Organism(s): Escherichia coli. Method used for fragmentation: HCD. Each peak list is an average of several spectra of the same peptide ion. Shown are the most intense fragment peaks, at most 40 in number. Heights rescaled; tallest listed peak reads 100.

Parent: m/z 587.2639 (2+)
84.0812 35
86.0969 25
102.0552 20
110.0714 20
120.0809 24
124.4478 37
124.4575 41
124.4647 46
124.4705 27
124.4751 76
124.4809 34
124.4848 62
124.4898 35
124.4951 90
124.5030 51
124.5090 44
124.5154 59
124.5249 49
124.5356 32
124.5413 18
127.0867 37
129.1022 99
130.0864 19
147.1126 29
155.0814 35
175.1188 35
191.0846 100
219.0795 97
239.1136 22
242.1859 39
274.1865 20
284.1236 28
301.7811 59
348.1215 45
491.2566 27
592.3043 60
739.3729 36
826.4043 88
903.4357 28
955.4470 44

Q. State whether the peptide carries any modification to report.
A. Modified: yes (oxidation on M1).

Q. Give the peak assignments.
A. {"102.0552": "immonium E", "120.0809": "immonium F", "155.0814": "b2-CH4SO+", "175.1188": "y1+", "191.0846": "a2+", "219.0795": "b2+", "284.1236": "b3-CH4SO+", "348.1215": "b3+", "491.2566": "y4+", "592.3043": "y5+", "739.3729": "y6+", "826.4043": "y7+", "955.4470": "y8+"}

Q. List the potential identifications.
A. M[Oxidation]AESFTTTNR, 99%

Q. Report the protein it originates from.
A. Macrodomain Ori protein (maoP, P0ADN2), residues 1 to 10.

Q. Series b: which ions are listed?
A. b2 and b3.

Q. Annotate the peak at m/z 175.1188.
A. The annotation at m/z 175.1188 is y1+, which stands for the last residue (R), charge 1+.